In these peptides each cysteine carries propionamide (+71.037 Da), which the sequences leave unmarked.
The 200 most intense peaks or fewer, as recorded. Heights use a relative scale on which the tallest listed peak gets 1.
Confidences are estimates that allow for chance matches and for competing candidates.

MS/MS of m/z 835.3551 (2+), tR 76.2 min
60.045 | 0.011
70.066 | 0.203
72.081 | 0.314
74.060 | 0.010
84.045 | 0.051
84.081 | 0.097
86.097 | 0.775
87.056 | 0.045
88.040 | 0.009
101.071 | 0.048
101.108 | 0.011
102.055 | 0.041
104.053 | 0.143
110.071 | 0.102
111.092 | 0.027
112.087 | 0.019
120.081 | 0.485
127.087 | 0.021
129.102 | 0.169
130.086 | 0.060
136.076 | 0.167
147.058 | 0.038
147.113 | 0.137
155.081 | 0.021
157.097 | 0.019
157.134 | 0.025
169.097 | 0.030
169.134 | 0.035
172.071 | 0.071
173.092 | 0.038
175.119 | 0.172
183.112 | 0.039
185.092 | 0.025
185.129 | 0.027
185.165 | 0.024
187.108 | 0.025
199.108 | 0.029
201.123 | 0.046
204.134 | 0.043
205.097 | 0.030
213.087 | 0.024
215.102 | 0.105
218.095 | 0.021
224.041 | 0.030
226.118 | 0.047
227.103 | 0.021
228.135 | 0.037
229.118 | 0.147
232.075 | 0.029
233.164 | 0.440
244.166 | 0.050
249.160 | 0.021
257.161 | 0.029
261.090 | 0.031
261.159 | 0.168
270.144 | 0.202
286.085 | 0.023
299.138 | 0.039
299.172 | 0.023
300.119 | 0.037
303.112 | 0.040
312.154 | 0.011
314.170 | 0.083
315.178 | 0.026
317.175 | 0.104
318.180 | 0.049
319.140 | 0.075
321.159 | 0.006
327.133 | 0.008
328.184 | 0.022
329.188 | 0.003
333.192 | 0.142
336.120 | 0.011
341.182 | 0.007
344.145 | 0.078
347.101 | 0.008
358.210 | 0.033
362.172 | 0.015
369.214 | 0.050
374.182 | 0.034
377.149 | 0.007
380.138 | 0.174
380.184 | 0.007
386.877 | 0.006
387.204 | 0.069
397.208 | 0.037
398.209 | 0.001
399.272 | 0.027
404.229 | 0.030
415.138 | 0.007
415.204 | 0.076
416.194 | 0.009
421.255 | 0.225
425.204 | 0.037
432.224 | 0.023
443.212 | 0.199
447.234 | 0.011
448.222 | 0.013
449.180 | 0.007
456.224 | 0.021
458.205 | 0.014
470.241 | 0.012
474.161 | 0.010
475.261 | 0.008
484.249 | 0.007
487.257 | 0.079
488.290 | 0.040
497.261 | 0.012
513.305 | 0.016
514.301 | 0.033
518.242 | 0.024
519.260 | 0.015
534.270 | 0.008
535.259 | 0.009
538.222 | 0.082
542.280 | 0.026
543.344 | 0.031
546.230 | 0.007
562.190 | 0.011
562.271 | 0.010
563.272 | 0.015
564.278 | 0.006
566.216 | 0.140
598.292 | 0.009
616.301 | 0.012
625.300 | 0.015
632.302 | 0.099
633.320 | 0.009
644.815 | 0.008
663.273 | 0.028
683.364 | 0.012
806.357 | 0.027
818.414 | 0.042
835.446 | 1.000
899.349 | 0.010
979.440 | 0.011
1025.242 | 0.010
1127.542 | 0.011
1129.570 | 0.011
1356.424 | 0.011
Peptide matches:
  LFGNMEGDCPSDWK - 99%
Modifications: only the fixed ones; Precursor error: +2.6 ppm; Bond coverage: 9 of 13; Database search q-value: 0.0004; From protein: Transferrin receptor protein 1 (TFRC, P02786); Position in protein: 345-358; Residues whose order the peaks leave open: L1-F2, G3-N4, E6-D8
Matched peaks:
60.045  imm S
70.066  imm P
84.045  imm E-H2O
84.081  imm K-NH3
86.097  imm L/I
87.056  imm N
88.040  imm D
101.108  imm K
102.055  imm E
104.053  imm M
120.081  imm F
129.102  y1-H2O
130.086  y1-NH3
147.113  y1
233.164  a2
261.159  b2
300.119  int PSD
303.112  int GNM
319.140  int FGN
333.192  y2
347.101  int GDC
404.229  a4
415.204  b4-NH3
432.224  b4
448.222  y3
535.259  y4
546.230  b5-NH3
563.272  b5
564.278  b5 M+1
632.302  y5
806.357  y6

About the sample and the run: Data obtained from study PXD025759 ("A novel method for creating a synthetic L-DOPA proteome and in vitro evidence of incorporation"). The sample under study is from Homo sapiens. Sample conditions: strain: SH-SY5Y; material: cell lysate tryptic digest (pooled, untreated cells); treatment: none (unconverted control digest); dose: none. The digest was prepared with trypsin. Which instrument? Q Exactive.